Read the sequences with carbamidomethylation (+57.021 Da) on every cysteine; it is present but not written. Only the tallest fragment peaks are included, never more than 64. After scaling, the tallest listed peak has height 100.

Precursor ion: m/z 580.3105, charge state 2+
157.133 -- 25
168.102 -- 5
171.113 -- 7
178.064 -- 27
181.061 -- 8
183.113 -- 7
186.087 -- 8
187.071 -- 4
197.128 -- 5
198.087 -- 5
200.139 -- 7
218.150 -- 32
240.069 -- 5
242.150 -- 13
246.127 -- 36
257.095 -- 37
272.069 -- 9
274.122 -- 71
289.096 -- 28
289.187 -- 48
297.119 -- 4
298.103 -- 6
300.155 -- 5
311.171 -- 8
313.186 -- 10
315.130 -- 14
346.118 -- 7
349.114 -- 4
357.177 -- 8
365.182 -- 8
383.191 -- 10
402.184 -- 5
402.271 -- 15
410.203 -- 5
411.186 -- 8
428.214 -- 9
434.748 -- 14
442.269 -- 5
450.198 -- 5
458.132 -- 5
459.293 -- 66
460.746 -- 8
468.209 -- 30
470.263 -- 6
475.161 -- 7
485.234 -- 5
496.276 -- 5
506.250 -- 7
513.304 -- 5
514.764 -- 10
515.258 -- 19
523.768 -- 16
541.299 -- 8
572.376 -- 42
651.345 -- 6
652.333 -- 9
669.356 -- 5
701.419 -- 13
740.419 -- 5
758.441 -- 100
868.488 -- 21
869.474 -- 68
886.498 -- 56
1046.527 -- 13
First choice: LCQGEIGLAAK (0.99)
PTMs: only the fixed ones
Molecular formula: C49H86N14O16S
Calculated monoisotopic mass: 1158.6067 Da
Intensity explained: 73%
Bonds covered: 9 of 10
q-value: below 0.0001
Protein match: Ribonuclease D (rnd, Q5LRG1)
Location: 366-376
Protein's organism: Ruegeria pomeroyi
Order taken from the database: A10-K11
Marked peaks:
m/z 218.150: y2+
m/z 289.187: y3+
m/z 402.271: y4+
m/z 459.293: y5+
m/z 572.376: y6+
m/z 701.419: y7+
m/z 758.441: y8+
m/z 886.498: y9+
m/z 1046.527: y10+
m/z 523.768: y10++
m/z 274.122: b2+
m/z 402.184: b3+
m/z 200.139: y2-H2O+
m/z 442.269: y5-NH3+
m/z 868.488: y9-H2O+
m/z 869.474: y9-NH3+
m/z 434.748: y9-H2O++
m/z 514.764: y10-H2O++
m/z 515.258: y10-NH3++
m/z 246.127: a2+
m/z 171.113: internal-IG
m/z 186.087: internal-QG
m/z 187.071: internal-GE
m/z 242.150: internal-GLA
m/z 289.096: internal-CQ
m/z 297.119: internal-QGE-H2O
m/z 300.155: internal-GEI
m/z 313.186: internal-GLAA
m/z 315.130: internal-QGE
m/z 346.118: internal-CQG
m/z 357.177: internal-GEIG
m/z 428.214: internal-QGEI
m/z 475.161: internal-CQGE

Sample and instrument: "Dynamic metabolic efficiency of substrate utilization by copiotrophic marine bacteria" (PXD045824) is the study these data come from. Organisms in this study: Alteromonas macleodii and Ruegeria pomeroyi DSS-3. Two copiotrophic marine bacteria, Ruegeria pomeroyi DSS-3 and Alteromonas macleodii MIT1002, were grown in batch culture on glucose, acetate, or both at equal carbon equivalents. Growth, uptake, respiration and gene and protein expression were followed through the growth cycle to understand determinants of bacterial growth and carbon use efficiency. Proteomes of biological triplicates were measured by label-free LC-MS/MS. Experimental condition: strain: DSS-3; material: cells; medium: glucose + acetate. The protease used was trypsin. Which instrument? Orbitrap Fusion.